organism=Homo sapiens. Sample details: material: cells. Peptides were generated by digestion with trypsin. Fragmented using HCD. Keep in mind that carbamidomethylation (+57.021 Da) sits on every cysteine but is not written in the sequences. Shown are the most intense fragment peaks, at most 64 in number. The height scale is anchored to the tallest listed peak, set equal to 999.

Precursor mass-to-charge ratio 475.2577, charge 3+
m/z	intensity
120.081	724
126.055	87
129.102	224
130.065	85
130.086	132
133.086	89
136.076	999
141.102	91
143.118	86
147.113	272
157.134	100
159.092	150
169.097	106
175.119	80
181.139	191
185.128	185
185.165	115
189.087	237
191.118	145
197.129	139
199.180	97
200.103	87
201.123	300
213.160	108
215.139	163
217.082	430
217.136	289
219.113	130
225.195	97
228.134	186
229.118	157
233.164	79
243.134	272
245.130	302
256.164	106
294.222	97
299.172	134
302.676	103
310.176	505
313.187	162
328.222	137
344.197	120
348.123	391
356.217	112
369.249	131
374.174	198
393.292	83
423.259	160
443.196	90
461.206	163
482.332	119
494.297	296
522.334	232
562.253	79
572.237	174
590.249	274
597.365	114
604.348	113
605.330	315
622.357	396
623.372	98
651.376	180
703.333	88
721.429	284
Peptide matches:
1. SEMLEIVQAIYK: good
Modified residues: none; Formula: C64H106N14O20S; Monoisotopic mass: 1422.7429 Da; Error: +5.9 ppm; Matched intensity: 64%; Bond coverage: 10 of 11; Neutral mass: 1422.751 Da; Residues whose order the peaks leave open: S1-E2
Matched peaks: 147.113 -> y1, 310.176 -> y2, 423.259 -> y3, 494.297 -> y4, 622.357 -> y5, 721.429 -> y6, 217.082 -> b2, 348.123 -> b3, 461.206 -> b4, 590.249 -> b5, 703.333 -> b6, 129.102 -> y1-H2O, 130.086 -> y1-NH3, 605.330 -> y5-NH3, 443.196 -> b4-H2O, 572.237 -> b5-H2O, 189.087 -> a2, 562.253 -> a5, 157.134 -> int AI-CO, 185.128 -> int AI, 185.165 -> int IV-CO, 200.103 -> int QA, 213.160 -> int IV, 215.139 -> int LE-CO, 217.136 -> int ML-CO, 228.134 -> int VQ, 243.134 -> int LE, 245.130 -> int ML, 299.172 -> int VQA, 313.187 -> int QAI, 356.217 -> int LEI, 374.174 -> int EML, 136.076 -> imm Y